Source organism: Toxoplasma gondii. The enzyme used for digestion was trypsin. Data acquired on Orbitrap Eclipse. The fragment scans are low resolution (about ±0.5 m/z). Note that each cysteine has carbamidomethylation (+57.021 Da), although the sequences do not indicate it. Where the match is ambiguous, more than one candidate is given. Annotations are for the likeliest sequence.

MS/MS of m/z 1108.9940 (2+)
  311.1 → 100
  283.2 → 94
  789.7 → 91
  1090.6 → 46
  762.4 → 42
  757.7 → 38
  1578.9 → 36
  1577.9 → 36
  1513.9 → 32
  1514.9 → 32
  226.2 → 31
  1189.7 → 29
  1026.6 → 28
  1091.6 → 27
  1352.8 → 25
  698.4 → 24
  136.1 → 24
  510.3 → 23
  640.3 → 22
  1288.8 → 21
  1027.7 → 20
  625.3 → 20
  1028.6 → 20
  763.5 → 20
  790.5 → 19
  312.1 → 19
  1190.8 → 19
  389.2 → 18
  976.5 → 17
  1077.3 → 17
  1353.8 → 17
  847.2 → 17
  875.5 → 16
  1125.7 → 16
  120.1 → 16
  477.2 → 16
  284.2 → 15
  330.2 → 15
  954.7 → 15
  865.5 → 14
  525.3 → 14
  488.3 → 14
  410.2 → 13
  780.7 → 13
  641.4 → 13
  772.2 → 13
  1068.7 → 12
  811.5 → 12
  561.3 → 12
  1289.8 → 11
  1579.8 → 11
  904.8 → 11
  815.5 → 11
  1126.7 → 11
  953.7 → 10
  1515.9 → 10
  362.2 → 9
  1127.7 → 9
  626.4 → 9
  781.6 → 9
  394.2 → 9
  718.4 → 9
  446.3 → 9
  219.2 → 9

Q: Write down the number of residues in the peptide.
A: 18 residues.

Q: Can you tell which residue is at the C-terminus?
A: Lysine, symbol K.

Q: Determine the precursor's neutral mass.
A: Using (m/z − 1.00728) × 2, the mass is 2215.973 Da.

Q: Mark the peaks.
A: 510.3 y4+; 625.3 y5+; 762.4 y6+; 875.5 y7+; 976.5 y8+; 1090.6 y9+; 1189.7 y10+; 1352.8 y11+; 1577.9 y13+; 789.7 y13++; 847.2 y14++; 904.8 y15++; 311.1 b2+; 525.3 b4+; 640.3 b5+; 865.5 b7+; 1028.6 b8+; 283.2 a2+; 120.1 imm F; 626.4 y5+ 13C; 763.5 y6+ 13C; 1091.6 y9+ 13C; 1190.8 y10+ 13C; 1353.8 y11+ 13C; 1578.9 y13+ 13C

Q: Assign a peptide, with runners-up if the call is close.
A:
- YFVDDPQYVNTLHDSM[Oxidation]EK - 99%

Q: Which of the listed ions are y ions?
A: y4, y5, y6, y7, y8, y9, y10, y11, y13, y14 and y15.

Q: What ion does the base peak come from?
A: The identity of the m/z 311.1 peak is b2+: the first 2 residues (YF), charge 1+.

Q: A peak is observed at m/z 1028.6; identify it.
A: m/z 1028.6 = b8+; the first 8 residues (YFVDDPQY), charge 1+.